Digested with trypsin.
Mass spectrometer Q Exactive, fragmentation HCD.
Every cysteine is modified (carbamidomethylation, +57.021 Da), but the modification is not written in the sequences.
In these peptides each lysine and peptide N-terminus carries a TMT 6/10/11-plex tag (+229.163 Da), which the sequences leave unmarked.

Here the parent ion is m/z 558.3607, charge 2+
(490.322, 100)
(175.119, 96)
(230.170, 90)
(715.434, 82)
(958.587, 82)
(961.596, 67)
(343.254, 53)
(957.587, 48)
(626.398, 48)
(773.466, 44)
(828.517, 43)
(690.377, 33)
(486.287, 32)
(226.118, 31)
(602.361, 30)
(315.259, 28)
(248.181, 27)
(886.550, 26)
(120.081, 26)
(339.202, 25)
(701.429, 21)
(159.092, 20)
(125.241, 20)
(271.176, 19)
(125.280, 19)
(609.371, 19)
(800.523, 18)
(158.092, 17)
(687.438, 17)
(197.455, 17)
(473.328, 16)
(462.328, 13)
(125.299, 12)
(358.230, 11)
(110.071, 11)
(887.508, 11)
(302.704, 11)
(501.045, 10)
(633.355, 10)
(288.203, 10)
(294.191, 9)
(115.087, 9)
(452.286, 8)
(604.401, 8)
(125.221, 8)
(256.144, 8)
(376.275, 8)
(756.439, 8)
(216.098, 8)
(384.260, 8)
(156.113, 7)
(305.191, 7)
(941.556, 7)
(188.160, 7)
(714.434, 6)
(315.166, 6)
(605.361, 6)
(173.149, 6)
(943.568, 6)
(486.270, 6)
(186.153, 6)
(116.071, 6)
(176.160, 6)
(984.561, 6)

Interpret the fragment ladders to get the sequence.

From precursor m/z 558.3607 and charge 2+, the neutral mass comes to 1114.707 Da.

The y series is read from the C-terminus and starts from water plus a proton (19.018):
y1 175.119: +156.101 = R
y2 288.203: +113.084 = L/I
y 626.398: +338.195 = residues not identified by this step
y 773.466: +147.068 = F
What remains between the final y ion and the whole peptide (MH+)? 342.25 = L/I with the terminal +229.16

The b-ion series, read from the N-terminus, with a start of 1.007 (one proton):
b1 343.254: +342.247 = L/I with the terminal +229.16
b2 490.322: +147.068 = F
b4 715.434: +225.112 = perhaps P + Q (order unknown)
b5 828.517: +113.083 = L/I
The gap from the last b ion to the whole peptide (MH+, less water) is 269.19, which corresponds to perhaps L/I + R (order unknown)

From these steps alone: LF[225.112 Da]LLR. L = Leu or Ile.

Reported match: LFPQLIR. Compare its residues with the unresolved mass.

- PQ: calculated 225.111, observed 225.112
The peptide's calculated mass is 1114.707 Da.

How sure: highly likely, 95%
Ion assignments:
120.081,imm. F
158.092,y1-NH3
175.119,y1
226.118,PQ internal
230.170,tag ion
271.176,y2-NH3
288.203,y2
305.191,y5-NH3++
315.259,a1
339.202,PQL internal
343.254,b1
384.260,y3-NH3
452.286,PQLI internal
462.328,a2
486.270,FPQL internal
490.322,b2
609.371,y5-NH3
626.398,y5
687.438,a4
715.434,b4
756.439,y6-NH3
773.466,y6
800.523,a5
828.517,b5